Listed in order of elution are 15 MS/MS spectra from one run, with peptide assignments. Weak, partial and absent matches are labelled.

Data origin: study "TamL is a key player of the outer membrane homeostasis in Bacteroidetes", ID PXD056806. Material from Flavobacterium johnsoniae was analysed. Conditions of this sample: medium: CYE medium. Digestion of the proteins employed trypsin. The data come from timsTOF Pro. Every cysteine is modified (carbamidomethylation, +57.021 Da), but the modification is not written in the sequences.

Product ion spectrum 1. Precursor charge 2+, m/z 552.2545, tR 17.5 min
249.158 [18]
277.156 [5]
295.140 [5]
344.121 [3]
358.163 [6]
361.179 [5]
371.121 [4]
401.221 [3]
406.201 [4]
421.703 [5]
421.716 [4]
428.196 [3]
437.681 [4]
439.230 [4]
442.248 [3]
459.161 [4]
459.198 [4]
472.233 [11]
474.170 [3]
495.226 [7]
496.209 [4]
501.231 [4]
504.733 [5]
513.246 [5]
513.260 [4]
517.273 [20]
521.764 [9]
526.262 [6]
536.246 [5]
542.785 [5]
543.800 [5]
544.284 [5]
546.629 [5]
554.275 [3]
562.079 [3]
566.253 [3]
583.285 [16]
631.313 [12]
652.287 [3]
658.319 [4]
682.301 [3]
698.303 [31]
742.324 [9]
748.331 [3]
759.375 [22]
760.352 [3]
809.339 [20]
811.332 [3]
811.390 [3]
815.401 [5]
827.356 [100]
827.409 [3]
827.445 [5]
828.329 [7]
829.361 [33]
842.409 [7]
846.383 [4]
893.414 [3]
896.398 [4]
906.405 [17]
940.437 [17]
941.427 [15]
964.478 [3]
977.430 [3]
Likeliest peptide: YIEDGSYTR
Probability: 0.99
Alternatives: none
Chemical formula: C48H70N12O18
Calculated monoisotopic mass: 1102.4931 Da
Share of listed intensity explained: 43%
Protein: TonB-linked outer membrane protein, SusC/RagA family (SAMN05444388_11728, A0A1M5VF23)
Location: 919-927
Order taken from the database: T8-R9
Peak annotations:
y7	827.356
y6	698.303
y7-18	809.339
a2	249.158
y8	940.437
y5	583.285
b7	828.329
int(IED)	358.163
y4	526.262
b2	277.156
y3	439.230
b3	406.201
y5-17	566.253

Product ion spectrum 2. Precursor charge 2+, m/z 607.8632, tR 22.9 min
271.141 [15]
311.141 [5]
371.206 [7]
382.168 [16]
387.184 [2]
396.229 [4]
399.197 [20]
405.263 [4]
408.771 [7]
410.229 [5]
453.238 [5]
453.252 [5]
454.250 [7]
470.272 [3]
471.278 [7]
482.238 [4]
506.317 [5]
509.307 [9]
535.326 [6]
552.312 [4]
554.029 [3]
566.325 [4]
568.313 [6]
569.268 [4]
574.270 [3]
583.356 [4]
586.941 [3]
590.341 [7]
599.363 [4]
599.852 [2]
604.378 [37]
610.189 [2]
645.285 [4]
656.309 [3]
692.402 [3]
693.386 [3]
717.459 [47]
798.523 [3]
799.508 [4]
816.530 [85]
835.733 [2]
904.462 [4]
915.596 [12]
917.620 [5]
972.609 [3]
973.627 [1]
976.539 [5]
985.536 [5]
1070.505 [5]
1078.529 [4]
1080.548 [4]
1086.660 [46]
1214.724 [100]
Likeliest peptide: GANGVVIVTTKR
Probability: 0.99
Alternatives: none
Chemical formula: C52H95N17O16
Calculated monoisotopic mass: 1213.7143 Da
Share of listed intensity explained: 73%
Protein: TonB-linked outer membrane protein, SusC/RagA family (SAMN05444388_1266, A0A1M5W982)
Location: 241-252
Order taken from the database: G1-A2, V8-R12
Peak annotations:
precursor	1214.724
y7	816.530
y6	717.459
y10	1086.660
y5	604.378
b5	399.197
b5-17	382.168
int(NGV)	271.141
y8	915.596
a5	371.206
y7^2	408.771
y10-17^2	535.326
y7-17	799.508
b8-18	692.402
y7-18	798.523
b8-17	693.386
y9	972.609

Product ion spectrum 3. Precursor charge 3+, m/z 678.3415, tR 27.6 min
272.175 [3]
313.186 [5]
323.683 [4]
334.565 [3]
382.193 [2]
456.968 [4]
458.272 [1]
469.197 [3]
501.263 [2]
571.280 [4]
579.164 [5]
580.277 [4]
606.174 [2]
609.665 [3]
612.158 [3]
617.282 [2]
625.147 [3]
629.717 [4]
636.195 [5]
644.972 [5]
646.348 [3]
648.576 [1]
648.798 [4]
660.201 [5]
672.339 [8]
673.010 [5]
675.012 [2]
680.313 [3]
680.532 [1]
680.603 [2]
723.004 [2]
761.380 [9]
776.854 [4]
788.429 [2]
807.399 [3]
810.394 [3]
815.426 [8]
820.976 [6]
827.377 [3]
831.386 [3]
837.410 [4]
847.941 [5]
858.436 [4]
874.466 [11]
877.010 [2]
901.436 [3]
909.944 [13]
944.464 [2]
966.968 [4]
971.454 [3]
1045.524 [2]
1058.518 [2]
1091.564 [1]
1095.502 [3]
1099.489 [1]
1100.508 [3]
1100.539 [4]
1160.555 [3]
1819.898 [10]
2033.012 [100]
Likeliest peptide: TISDRLEETNLDQKNEK
Probability: 0.90
Alternatives: none
Chemical formula: C83H141N25O34
Calculated monoisotopic mass: 2032.0073 Da
Share of listed intensity explained: 53%
Order taken from the database: T1-I2, S3-E7, Q13-K17
Peak annotations:
precursor	2033.012
y15^2	909.944
y7	874.466
y6	761.380
b7	815.426
precursor-18^3	672.339
b10-18^2	571.280
y5^2	323.683
b10^2	580.277
y15-17^2	901.436
y5	646.348
y4-17	501.263
b9	1045.524
b8	944.464

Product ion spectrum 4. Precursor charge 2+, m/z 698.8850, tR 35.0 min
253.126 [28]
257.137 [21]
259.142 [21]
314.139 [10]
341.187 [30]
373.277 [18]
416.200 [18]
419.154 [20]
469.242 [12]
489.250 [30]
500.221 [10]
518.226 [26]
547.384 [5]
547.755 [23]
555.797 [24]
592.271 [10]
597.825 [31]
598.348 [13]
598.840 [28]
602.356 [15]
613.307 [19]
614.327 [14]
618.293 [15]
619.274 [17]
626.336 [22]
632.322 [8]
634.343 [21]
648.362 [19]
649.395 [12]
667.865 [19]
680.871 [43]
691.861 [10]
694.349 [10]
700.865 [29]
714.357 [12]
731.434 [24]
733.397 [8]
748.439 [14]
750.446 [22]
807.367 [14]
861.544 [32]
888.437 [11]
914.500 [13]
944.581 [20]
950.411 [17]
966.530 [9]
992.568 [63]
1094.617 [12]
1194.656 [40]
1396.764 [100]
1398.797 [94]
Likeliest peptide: TTTTMLTHHLLK
Probability: 0.99
Alternatives: none
Chemical formula: C61H105N17O18S
Calculated monoisotopic mass: 1395.7544 Da
Share of listed intensity explained: 26%
Protein: UDP-N-acetylmuramoylalanine--D-glutamate ligase (murD, A5FIY1)
Location: 113-124
Order taken from the database: T7-H9, L10-K12
Peak annotations:
y8	992.568
y10	1194.656
y7	861.544
y10^2	597.825
int(LTHH)	489.250
b5-18	518.226
y6-17	731.434
y11^2	648.362
y3	373.277
y6	748.439

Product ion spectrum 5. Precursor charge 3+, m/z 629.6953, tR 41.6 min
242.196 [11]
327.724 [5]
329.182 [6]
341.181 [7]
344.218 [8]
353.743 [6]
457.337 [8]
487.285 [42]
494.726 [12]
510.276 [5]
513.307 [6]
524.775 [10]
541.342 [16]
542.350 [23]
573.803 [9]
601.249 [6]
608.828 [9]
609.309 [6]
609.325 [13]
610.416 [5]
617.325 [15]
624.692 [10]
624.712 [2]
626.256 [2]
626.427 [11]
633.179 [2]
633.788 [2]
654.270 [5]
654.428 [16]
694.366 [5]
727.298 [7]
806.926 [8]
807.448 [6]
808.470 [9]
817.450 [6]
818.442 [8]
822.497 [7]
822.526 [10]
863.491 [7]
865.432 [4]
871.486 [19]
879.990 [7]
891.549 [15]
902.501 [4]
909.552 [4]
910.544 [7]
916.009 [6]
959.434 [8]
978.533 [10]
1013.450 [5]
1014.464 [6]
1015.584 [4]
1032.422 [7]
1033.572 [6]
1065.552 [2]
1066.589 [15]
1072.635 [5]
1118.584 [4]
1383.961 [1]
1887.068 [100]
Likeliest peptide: RITIGLPASYEAKPDKK
Probability: 0.90
Alternatives: none
Chemical formula: C85H143N23O25
Calculated monoisotopic mass: 1886.0625 Da
Share of listed intensity explained: 49%
Protein: Alpha/beta hydrolase (SAMN05444388_10819, A0A1M5R5F9)
Location: 38-54
Order taken from the database: R1-G5, P7-A8, E11-K13, P14-D15
Peak annotations:
precursor	1887.068
y4	487.285
b5	541.342
b6	654.428
b9-18	891.549
y11^2	617.325
a2	242.196
y8	978.533
y9-17^2	524.775
b8	822.526
b15^2	806.926
int(KPD)	341.181
int(EAK)	329.182
b6^2	327.724
b10	1072.635
b9	909.552
y10-18	1118.584
y9	1065.552

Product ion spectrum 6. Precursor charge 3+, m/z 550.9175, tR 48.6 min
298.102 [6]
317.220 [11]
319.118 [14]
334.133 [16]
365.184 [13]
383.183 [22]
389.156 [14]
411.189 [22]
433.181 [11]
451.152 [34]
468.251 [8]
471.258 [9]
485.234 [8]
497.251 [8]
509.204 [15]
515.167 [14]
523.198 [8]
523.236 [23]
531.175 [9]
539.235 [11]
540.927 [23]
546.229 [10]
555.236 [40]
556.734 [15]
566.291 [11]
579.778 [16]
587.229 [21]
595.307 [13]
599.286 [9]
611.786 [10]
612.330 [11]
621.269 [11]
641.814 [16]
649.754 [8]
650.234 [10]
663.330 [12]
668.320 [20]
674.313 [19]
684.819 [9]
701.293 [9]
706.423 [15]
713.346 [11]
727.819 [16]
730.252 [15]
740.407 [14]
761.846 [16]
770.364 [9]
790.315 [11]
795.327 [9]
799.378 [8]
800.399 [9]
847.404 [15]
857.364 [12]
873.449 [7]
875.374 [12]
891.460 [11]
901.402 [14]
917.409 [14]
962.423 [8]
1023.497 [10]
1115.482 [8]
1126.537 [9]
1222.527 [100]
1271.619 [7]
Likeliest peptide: EADLLM(+15.99)DHDYDGIK
Probability: 0.99
Alternatives: none
Chemical formula: C70H107N17O27S
Calculated monoisotopic mass: 1649.7243 Da
Share of listed intensity explained: 35%
Order taken from the database: E1-D3, H8-D9, Y10-D11, G12-K14
Peak annotations:
y10	1222.527
y9^2	555.236
int(DYDG)	451.152
y9-64^2	523.236
b4-18	411.189
y11^2	668.320
y10-64^2	579.778
y7	847.404
y5	595.307
y3	317.220
y9-18^2	546.229
y10^2	611.786
y8	962.423
b3-18	298.102

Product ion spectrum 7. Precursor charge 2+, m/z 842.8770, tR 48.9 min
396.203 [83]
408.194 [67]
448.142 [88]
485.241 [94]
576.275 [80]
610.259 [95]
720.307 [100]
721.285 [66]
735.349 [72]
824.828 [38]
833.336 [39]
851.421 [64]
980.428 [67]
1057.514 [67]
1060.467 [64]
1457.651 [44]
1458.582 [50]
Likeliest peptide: NIFGSGELEENSTCK
Probability: 0.60
Alternatives: none
Peak annotations:
y6-18	720.307
b6	576.275
y3	408.194
y8	980.428
y6-17	721.285

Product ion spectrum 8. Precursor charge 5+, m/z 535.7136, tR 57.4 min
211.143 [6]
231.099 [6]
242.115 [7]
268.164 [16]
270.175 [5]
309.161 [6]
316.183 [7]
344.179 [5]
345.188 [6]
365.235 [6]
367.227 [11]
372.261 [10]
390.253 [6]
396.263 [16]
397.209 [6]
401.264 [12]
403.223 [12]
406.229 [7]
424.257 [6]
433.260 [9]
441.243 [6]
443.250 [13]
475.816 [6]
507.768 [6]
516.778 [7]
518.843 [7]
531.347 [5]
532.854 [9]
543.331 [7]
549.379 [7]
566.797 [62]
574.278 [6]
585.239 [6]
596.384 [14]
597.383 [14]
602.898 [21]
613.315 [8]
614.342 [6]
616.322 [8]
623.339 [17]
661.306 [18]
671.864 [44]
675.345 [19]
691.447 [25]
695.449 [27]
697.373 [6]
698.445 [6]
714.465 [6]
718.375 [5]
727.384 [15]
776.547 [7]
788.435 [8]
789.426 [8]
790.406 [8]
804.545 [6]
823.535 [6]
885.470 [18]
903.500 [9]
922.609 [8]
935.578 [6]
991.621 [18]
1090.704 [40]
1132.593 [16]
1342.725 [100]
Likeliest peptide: KVTAPVVKPAVIEPITEIKEENAAK
Probability: 0.90
Alternatives: none
Chemical formula: C121H208N30O37
Calculated monoisotopic mass: 2673.5317 Da
Share of listed intensity explained: 58%
Protein: Uncharacterized protein (SAMN05444388_102164, A0A1M5ILU5)
Location: 90-114
Order taken from the database: K1-V6, P9-A10, I12-E13, T16-I18, N22-K25
Peak annotations:
y12	1342.725
y10^2	566.797
y12^2	671.864
b11	1090.704
b7	695.449
b10	991.621
y8-17	885.470
y6	661.306
y11^2	623.339
y10	1132.593
int(VKPA)	396.263
int(APV)	268.164
y13-18^2	727.384
b6	596.384
y4	403.223
y7	789.426
int(TE)	231.099
b2-17	211.143
y9-17^2	507.768
b8	823.535
y11-18^2	614.342
int(ITE)	344.179

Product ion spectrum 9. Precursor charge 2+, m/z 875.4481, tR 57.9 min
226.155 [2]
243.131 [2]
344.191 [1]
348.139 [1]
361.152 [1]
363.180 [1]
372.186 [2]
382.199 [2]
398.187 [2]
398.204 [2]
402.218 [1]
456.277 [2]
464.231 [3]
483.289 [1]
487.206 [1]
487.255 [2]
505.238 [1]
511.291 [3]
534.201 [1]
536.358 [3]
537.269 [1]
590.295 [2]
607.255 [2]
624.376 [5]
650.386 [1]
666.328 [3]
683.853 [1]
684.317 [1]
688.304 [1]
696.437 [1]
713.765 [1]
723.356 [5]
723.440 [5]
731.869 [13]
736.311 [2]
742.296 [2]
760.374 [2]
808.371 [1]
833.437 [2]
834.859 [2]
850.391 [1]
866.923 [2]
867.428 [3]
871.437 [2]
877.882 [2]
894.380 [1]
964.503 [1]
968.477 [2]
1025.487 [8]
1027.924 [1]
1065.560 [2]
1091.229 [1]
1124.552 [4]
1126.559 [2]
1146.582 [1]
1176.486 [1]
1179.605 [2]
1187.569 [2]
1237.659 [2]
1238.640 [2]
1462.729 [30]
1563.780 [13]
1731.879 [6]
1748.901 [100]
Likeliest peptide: SVTPWNTEANDFIKK
Probability: 0.90
Alternatives: none
Chemical formula: C79H120N20O25
Calculated monoisotopic mass: 1748.8733 Da
Share of listed intensity explained: 27%
Protein: DNA-binding transcriptional regulator, CsgD family (SAMN05444388_101375, A0A1M5GE17)
Location: 237-251
Order taken from the database: S1-V2, P4-W5, E8-N10, D11-K15
Peak annotations:
y12	1462.729
y12^2	731.869
y13	1563.780
y12-17^2	723.356
precursor-17^2 isotope	867.428
precursor-17^2	866.923
y10^2	590.295
y9	1065.560
y10	1179.605
y5	650.386
y8	964.503

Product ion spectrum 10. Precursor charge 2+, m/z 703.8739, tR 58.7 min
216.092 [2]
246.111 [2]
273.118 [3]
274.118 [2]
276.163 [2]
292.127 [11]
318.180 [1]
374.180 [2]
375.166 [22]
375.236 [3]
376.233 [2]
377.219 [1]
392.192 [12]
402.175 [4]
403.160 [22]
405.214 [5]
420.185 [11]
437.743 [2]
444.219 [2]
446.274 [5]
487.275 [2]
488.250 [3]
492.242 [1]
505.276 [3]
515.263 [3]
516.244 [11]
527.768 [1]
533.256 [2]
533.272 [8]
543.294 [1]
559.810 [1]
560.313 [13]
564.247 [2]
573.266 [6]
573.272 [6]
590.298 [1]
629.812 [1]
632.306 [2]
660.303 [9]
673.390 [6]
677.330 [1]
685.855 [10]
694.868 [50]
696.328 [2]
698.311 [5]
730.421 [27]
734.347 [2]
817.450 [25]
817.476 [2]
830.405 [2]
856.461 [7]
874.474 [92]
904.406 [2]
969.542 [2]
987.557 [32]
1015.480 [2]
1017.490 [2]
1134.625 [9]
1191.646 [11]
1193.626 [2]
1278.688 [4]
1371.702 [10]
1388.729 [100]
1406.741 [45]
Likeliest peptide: QSGFLGSGINAVTR
Probability: 0.99
Alternatives: none
Chemical formula: C60H99N19O20
Calculated monoisotopic mass: 1405.7314 Da
Share of listed intensity explained: 71%
Protein: TonB-dependent transporter Oar-like beta-barrel domain-containing protein (Fjoh_3841, A5FD66)
Location: 225-238
Order taken from the database: T13-R14
Peak annotations:
y9	874.474
precursor-18^2	694.868
precursor	1406.741
y10	987.557
y7	730.421
y8	817.450
b4-17	403.160
y5	560.313
a4	392.192
b5-17	516.244
y12	1191.646
int(SGF)	292.127
b4	420.185
y11	1134.625
b7-17	660.303
b5	533.272
y9-18	856.461
b6-17	573.266
y6	673.390
y4	446.274
int(SGFL)	405.214
b4-18	402.175
y13	1278.688
a5	505.276
b3	273.118
b5-18	515.263
y3	375.236
b8	734.347
b11-17	1015.480
b9-17	830.405
int(SGF-18)	274.118
y2	276.163
y9^2	437.743
y10-18	969.542
b6	590.298
int(GFL)	318.180
b7	677.330
y5-17	543.294

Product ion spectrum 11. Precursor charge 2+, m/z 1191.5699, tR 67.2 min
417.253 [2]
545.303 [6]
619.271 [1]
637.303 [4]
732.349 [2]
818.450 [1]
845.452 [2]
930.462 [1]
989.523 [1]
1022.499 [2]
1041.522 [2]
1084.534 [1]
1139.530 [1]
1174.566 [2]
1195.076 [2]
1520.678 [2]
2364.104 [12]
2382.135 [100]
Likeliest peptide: NTSGYLLLCDGSNNQTVQELR
Probability: 0.90
Alternatives: none
Chemical formula: C98H160N30O37S
Calculated monoisotopic mass: 2381.1281 Da
Share of listed intensity explained: 83%
Protein: Carbamoyltransferase (Fjoh_3910, A5FCZ2)
Location: 223-243
Order taken from the database: N1-Y5, D10-V17, E19-R21
Peak annotations:
precursor	2382.135
y4	545.303
b8-17	845.452
b7-17	732.349
b9	1022.499
y13	1520.678
y3	417.253
y9-17	1084.534
b6-17	619.271
y16^2	930.462

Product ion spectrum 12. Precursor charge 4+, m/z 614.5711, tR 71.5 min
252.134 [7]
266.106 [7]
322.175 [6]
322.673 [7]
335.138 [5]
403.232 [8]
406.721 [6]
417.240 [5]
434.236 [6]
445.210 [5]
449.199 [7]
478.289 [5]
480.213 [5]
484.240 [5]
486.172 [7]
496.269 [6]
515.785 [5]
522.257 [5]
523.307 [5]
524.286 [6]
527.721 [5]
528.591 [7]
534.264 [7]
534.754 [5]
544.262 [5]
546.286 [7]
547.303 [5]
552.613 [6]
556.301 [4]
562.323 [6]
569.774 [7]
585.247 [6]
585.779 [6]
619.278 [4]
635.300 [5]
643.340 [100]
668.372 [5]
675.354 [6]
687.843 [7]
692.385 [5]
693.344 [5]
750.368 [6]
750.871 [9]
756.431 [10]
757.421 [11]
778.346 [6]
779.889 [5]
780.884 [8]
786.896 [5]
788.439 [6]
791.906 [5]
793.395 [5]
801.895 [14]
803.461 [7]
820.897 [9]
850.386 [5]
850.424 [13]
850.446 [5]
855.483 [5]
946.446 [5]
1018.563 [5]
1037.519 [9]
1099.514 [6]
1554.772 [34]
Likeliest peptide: TGKPVFEGVHGFENTVIPELER
Probability: 0.90
Alternatives: none
Chemical formula: C111H171N29O34
Calculated monoisotopic mass: 2454.2543 Da
Share of listed intensity explained: 33%
Protein: Magnesium chelatase subunit I (SAMN05444388_10792, A0A1M5QNE8)
Location: 36-57
Order taken from the database: T1-E13, L20-R22
Peak annotations:
y5	643.340
b16^2	850.424
y6	756.431
b14^2 isotope	750.871
y4	546.286
b15^3	534.264
y5^2	322.175
b14^2	750.368
b13^2	693.344
y3	417.240
y7	855.483

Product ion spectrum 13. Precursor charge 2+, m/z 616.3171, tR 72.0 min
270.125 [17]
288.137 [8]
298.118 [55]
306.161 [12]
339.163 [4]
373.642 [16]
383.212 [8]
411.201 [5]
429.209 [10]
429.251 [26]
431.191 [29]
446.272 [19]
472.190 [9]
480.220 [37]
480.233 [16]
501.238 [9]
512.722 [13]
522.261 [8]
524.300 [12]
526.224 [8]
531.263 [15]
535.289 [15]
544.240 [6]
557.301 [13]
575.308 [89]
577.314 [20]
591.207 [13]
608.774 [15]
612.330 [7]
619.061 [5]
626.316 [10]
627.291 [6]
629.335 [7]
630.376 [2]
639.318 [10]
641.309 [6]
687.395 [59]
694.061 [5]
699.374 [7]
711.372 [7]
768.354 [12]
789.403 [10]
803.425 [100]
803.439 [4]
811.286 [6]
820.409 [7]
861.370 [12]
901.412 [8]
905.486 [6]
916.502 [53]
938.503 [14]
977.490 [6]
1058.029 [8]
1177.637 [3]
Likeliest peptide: EWLDIETGLR
Probability: 0.99
Alternatives: none
Chemical formula: C55H86N14O18
Calculated monoisotopic mass: 1230.6245 Da
Share of listed intensity explained: 47%
Protein: TonB-dependent receptor, plug (Fjoh_3092, A5FFB9)
Location: 453-462
Order taken from the database: E1-W2, T7-R10
Peak annotations:
y7	803.425
y5	575.308
b2-18	298.118
y8	916.502
y4-17	429.251
y4	446.272
y5-18	557.301
b6-18	768.354
b5-18	639.318
b3	429.209
b4-18	526.224
a2	288.137
b4	544.240
b3-18	411.201

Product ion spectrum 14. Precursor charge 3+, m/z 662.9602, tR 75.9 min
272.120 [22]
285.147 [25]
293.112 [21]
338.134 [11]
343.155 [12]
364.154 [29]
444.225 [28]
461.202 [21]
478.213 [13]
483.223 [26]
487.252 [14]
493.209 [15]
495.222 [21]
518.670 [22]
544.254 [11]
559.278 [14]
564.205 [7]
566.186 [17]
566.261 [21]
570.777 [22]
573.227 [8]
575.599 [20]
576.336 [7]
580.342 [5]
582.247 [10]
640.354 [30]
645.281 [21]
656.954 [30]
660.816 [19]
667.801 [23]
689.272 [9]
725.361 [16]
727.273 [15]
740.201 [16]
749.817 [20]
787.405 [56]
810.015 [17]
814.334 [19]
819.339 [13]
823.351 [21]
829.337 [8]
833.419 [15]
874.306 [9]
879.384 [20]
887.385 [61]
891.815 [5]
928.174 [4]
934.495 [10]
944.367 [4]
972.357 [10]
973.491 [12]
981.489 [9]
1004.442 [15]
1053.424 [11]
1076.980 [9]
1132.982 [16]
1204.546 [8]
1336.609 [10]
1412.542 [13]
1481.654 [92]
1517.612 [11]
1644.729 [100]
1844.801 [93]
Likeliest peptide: AAAEYFMDDWFENHLK
Probability: 0.90
Alternatives: none
Chemical formula: C92H123N21O27S
Calculated monoisotopic mass: 1985.8618 Da
Share of listed intensity explained: 42%
Protein: protein-tyrosine-phosphatase (SAMN05444388_102574, A0A1M5JK53)
Location: 95-110
Order taken from the database: M7-D9, F11-K16
Peak annotations:
y12	1644.729
y14	1844.801
y11	1481.654
y13^2	887.385
y6	787.405
precursor-18^3	656.954
int(AEY)	364.154
y10^2	667.801
y12-17^2	814.334
y7^2	487.252
b4	343.155
y7	973.491

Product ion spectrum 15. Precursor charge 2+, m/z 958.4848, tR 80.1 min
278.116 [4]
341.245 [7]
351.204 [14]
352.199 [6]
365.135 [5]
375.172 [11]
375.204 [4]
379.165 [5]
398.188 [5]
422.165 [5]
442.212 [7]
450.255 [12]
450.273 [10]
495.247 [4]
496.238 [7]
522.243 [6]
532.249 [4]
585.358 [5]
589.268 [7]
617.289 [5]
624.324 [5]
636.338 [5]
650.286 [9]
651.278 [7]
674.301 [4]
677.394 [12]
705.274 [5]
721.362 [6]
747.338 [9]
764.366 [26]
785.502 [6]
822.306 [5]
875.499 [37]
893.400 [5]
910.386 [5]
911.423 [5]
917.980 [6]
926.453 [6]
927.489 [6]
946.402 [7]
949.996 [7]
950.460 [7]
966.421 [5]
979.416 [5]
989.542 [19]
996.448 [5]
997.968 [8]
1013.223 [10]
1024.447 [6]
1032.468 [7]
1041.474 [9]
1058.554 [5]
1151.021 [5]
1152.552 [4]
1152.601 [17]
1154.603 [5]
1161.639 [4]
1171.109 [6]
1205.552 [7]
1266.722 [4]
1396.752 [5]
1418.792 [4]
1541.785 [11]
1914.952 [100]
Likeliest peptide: M(+15.99)LNFELYNPTNLVFGK
Probability: 0.99
Alternatives: none
Chemical formula: C89H134N20O25S
Calculated monoisotopic mass: 1914.9550 Da
Share of listed intensity explained: 35%
Protein: NADP-dependent alcohol dehydrogenase (SAMN05444388_10952, A0A1M5RZC6)
Location: 1-16
Order taken from the database: M1-N3, P9-T10, N11-L12, F14-K16
Peak annotations:
y8	875.499
b6	764.366
y9	989.542
y10	1152.601
y3	351.204
y6	677.394
y13	1541.785
b3	375.172
y4	450.273
b8	1041.474
b6-17	747.338
b5	651.278
b8-17	1024.447
b4	522.243
b7-17	910.386
int(LNF)	375.204